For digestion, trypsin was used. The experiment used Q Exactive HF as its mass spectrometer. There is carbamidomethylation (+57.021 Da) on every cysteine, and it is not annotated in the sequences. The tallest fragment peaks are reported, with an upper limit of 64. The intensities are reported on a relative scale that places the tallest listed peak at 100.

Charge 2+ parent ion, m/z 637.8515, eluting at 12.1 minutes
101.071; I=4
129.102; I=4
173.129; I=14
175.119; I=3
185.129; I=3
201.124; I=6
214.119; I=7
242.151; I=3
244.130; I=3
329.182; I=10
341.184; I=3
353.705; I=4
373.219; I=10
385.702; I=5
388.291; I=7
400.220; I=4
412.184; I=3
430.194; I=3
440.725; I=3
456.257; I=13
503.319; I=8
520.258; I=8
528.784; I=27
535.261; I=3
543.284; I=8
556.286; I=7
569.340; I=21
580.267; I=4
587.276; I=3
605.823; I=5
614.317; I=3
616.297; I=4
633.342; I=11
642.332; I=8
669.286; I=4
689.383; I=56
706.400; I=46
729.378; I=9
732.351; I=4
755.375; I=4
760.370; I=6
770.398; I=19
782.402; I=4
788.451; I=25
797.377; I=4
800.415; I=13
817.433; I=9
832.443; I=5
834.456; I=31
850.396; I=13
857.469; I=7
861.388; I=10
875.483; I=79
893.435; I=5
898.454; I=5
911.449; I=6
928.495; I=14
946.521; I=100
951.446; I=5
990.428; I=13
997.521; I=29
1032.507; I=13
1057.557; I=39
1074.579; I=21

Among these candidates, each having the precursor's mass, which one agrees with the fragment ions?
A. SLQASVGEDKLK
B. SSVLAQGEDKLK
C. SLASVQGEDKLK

It is A, SLQASVGEDKLK. Looking at matched b and y ions, we get 10 for A, 4 for B and 6 for C.

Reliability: firm, 99%
Interpreted peaks:
101.071 imm. Q
129.102 y1-H2O+
173.129 a2+
201.124 b2+
242.151 int LQ
244.130 int DK
329.182 b3+
388.291 y3+
400.220 b4+
430.194 int GEDK
503.319 y4+
528.784 y10-H2O++
556.286 b11-NH3++
689.383 y6+
788.451 y7+
857.469 y8-H2O+
875.483 y8+
946.521 y9+
1057.557 y10-NH3+
1074.579 y10+